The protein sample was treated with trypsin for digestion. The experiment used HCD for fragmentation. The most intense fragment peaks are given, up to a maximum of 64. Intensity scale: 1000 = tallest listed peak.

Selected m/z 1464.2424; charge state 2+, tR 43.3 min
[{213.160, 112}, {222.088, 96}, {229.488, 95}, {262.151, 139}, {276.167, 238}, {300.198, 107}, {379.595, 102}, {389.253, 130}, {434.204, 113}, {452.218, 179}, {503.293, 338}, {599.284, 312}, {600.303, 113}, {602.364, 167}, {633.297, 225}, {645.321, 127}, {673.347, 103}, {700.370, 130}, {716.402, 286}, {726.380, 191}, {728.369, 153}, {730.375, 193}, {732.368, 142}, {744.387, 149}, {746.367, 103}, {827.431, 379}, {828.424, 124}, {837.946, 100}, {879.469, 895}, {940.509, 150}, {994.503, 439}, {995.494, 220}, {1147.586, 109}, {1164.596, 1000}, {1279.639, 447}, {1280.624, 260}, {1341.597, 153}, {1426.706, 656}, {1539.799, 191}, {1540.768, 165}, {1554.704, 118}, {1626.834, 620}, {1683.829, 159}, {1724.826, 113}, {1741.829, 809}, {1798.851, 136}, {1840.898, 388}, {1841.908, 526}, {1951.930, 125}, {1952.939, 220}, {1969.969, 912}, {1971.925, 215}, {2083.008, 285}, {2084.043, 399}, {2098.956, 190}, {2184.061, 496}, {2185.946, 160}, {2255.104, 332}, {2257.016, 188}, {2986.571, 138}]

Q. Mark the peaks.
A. y10 (1164.596); y17 (1969.969); y7 (879.469); y15 (1741.829); y12 (1426.706); y14 (1626.834); y16 iso1 (1841.908); y19 (2184.061); y11 (1279.639); y8 (994.503); y16 (1840.898); b9-H2O (827.431); y4 (503.293); y20 (2255.104); y6 (716.402); y18 (2083.008); y2 (276.167); y17-NH3 (1952.939); b8-H2O (726.380); y13 (1539.799); y5 (602.364); b10-H2O (940.509); b8 (744.387); y3 (389.253); y17-H2O (1951.930); b9-NH3 (828.424); y15-NH3 (1724.826); b2 (213.160); y10-NH3 (1147.586); b3 (300.198); b7 (673.347)

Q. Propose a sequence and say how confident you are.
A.
1. VLSSSAQATIEVDSLFDGIDYNVNITR (very high)

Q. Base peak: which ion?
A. Assignment for m/z 1164.596: y10, i.e. the last 10 residues (GIDYNVNITR), charge 1+.